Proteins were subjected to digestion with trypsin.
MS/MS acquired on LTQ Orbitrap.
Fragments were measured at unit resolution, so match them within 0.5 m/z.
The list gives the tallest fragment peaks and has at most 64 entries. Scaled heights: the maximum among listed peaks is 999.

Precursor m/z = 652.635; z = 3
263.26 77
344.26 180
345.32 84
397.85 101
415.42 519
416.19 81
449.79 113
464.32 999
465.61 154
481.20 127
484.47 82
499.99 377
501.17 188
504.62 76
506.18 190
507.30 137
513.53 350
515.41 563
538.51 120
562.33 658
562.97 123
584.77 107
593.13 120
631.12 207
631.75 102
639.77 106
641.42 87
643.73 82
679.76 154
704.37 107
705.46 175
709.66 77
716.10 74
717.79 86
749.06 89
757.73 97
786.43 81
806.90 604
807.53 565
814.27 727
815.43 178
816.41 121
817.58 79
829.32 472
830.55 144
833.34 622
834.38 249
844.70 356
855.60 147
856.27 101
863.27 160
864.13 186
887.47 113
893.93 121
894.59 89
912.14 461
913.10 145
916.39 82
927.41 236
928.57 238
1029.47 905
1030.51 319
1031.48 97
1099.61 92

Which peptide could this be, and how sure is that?
GIDRFDEPVLS[Phospho]M[Oxidation]RPLD 99%

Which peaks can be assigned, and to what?
- 464.32: y7^2
- 1029.47: b9
- 814.27: y6
- 562.33: y9^2
- 833.34: b7
- 806.90: b13^2
- 515.41: b9^2
- 415.42: y7-98^2
- 829.32: y7-98
- 912.14: b15^2
- 513.53: y8^2 or y9-98^2
- 1030.51: b9 13C
- 834.38: b7 13C
- 927.41: y7
- 344.26: y3
- 815.43: y6 13C
- 679.76: b12-98^2
- 465.61: b8^2
- 855.60: b14^2
- 704.37: b6
- 757.73: y12^2 or b13-98^2
- 504.62: y8-18^2